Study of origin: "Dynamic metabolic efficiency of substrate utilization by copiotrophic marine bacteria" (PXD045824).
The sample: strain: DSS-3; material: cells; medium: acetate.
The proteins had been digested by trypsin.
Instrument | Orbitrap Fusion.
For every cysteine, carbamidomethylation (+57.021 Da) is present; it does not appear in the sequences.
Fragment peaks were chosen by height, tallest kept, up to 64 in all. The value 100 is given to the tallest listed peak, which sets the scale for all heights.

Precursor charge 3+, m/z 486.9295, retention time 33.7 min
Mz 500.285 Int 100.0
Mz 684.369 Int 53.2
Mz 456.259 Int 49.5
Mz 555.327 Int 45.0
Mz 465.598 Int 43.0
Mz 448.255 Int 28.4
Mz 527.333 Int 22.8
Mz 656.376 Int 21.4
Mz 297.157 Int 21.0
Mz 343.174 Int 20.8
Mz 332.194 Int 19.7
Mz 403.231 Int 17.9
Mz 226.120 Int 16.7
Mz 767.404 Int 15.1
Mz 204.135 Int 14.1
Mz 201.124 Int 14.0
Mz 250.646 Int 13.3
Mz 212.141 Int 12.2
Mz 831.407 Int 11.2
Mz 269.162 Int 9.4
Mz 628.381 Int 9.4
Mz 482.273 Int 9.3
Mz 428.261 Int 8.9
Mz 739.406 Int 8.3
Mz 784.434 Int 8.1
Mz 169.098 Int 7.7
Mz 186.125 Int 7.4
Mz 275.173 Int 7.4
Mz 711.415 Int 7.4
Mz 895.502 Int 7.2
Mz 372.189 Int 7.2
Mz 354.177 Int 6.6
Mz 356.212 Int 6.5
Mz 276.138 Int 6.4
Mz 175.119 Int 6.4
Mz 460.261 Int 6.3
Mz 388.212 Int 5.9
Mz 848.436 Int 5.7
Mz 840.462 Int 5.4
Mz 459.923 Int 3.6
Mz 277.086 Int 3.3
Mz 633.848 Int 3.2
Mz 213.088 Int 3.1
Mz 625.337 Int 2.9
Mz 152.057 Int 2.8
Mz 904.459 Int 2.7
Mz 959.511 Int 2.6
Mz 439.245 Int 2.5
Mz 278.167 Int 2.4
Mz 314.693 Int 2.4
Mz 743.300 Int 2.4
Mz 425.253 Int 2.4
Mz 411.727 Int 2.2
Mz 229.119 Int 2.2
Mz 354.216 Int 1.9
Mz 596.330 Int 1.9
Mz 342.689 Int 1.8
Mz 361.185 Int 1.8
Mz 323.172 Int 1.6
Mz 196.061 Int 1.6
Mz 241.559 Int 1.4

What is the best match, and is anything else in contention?
RGELVEM[+15.9949]KPAGAGK [99%]

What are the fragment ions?
500.285: y6
684.369: b6
456.259: b4
555.327: b5
465.598: p-CH4SO^3
527.333: a5
656.376: a6
297.157: int. PAGA
343.174: b3
332.194: y4
403.231: y5
226.120: int. PAG
767.404: b7-CH4SO
204.135: y2
201.124: int. VE-CO
250.646: y6^2
831.407: b7
269.162: b5-H2O^2
628.381: y7
428.261: a4
169.098: int. PA
186.125: y2-H2O
275.173: y3
711.415: y8-CH4SO
895.502: b8-CH4SO
354.177: int. PAGAG
356.212: y8-CH4SO^2
276.138: int. M[+15.9949]K
388.212: y8^2
840.462: y9-CH4SO
277.086: int. EM[+15.9949]
904.459: y9
278.167: b5^2
314.693: y7^2
229.119: int. VE
354.216: int. KPAG
342.689: b6^2

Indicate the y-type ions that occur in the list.
y2, y3, y4, y5, y6, y7, y8 and y9.